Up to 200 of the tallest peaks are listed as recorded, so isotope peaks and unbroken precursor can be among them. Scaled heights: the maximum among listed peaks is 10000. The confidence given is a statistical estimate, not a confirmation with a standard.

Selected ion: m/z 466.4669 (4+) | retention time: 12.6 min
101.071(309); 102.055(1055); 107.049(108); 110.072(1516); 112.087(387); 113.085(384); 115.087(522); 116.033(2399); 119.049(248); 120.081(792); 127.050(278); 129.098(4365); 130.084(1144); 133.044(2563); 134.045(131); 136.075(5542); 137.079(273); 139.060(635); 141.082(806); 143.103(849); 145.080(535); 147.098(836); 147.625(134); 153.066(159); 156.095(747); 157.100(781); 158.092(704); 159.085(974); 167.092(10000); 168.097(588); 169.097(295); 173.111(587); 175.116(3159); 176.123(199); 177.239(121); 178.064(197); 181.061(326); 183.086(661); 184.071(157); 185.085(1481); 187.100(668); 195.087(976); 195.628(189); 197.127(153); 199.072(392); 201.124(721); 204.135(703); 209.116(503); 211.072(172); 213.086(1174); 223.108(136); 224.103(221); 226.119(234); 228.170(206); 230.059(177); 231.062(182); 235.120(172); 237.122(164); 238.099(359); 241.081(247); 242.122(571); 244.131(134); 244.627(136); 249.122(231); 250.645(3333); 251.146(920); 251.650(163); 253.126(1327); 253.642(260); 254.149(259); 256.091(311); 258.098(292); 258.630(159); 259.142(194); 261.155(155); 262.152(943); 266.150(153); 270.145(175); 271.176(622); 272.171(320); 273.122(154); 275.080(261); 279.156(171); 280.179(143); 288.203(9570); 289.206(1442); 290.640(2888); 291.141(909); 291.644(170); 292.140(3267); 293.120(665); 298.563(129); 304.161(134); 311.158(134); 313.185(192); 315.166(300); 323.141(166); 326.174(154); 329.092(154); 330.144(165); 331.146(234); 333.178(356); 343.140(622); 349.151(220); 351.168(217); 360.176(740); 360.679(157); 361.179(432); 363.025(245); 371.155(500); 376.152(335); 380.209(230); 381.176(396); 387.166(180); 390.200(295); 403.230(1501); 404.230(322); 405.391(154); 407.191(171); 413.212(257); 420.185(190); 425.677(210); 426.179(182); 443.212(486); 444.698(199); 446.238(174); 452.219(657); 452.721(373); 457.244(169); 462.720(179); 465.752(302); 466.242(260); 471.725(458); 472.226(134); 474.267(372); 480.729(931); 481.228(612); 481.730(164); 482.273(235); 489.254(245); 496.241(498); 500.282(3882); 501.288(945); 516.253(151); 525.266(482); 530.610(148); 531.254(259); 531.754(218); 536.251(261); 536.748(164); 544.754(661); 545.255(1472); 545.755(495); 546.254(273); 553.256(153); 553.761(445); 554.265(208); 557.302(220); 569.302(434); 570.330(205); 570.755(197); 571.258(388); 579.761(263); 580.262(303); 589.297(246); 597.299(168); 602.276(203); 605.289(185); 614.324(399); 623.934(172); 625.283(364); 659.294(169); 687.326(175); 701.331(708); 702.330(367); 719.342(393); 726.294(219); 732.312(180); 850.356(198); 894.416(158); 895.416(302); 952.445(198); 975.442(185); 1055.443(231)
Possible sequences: {"H[+57.0215]PSKPDPSGEC[+57.0215]NPDLR": "about even", "[+57.0215]-HPSKPDPSGEC[+57.0215]NPDLR": "about even"}
Positional isomers that this scan does not fully resolve.
Protein: Histone-binding protein RBBP4 (RBBP4, Q09028)
Position in protein: 157-172
Observed mass: 1861.838 Da
Interpreted peaks (best match):
ion	m/z
a1	167.09
y2	288.20
y4	500.28
y4^2	250.65
b2	292.14
y1	175.12
imm(C(cam))	133.04
imm(H)	110.07
y3	403.23
b10^2	545.26
y2 isotope	289.21
internal-PD	213.09
imm(E)	102.06
y4 isotope	501.29
b9^2	480.73
y4^2 isotope	251.15
b6^2	360.18
b6-18	701.33
y1-17	158.09
b8^2	452.22
y2-17	271.18
b9^2 isotope	481.23
a1 isotope	168.10
internal-PSGE	371.16
b10^2 isotope	545.76
b8-18^2	443.21
internal-PSKPD	525.27
b9-18^2	471.73
y5	614.32
b6	719.34
imm(R-17)	112.09
b8^2 isotope	452.72
b6-18 isotope	702.33
y3 isotope	404.23
b10^2 2nd isotope	546.25
internal-C[+57.0215]N	275.08
b10-18^2	536.25
b4-18	489.25
y4-18	482.27
b6-18^2	351.17
internal-PSK	313.19
y5-17	597.30
b9^2 2nd isotope	481.73
b10-18^2 isotope	536.75
y4^2 2nd isotope	251.65
b6^2 isotope	360.68
b9-18^2 isotope	472.23

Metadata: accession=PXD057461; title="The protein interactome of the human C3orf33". The sample was obtained from Homo sapiens. Sample details: strain: U2OS; material: cells; genotype: stable expression of 3xFlag-tagged C3orf33; treatment: anti-Flag affinity purification; medium: DMEM high glucose with 10% FBS; extract: anti-Flag bead eluate (3xFlag peptide competition). Protein digestion was performed with trypsin. Source instrument: Q Exactive.